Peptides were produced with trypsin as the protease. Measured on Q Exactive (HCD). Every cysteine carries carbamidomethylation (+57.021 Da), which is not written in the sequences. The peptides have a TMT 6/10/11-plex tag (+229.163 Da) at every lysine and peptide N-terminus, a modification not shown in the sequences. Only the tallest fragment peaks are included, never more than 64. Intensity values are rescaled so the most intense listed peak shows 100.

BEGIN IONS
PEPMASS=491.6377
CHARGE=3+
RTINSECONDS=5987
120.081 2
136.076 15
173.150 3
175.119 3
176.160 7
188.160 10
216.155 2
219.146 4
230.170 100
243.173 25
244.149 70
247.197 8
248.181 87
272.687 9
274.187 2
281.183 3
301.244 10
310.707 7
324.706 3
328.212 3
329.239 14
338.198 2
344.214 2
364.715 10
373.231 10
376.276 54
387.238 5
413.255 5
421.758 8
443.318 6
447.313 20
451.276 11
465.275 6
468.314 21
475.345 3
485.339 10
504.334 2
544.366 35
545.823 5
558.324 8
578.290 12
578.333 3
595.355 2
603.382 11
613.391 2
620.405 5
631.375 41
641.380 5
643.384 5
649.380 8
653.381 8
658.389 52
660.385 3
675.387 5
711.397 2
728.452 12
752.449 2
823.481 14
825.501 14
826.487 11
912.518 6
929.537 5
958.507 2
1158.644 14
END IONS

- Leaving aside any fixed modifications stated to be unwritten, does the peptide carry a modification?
  No.

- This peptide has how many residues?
  The peptide has 9 residues.

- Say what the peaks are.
  376.28: y1 +K
447.31: y2 +A
544.37: y3 +P
272.69: y3^2
728.45: y5 +PS
825.50: y6 +P
413.26: y6^2
329.24: b1 +V
485.34: b2 +R
243.17: b2^2
324.71: b3^2 +Y
373.23: b4^2 +P
421.76: b5^2 +P
929.54: b6 +S
465.28: b6^2
613.39: y4-H2O
468.31: b2-NH3
631.38: b3-NH3
364.72: b4-NH3^2
912.52: b6-NH3
301.24: a1
620.41: a3
136.08: Y immonium
230.17: tag ion

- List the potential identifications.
  VRYPPSPAK
Confidence in the match: 99%

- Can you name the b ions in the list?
  b1, b2, b3, b4, b5 and b6.

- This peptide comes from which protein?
  Aldehyde dehydrogenase, dimeric NADP-preferring (ALDH3A1, P30838), residues 441 to 449.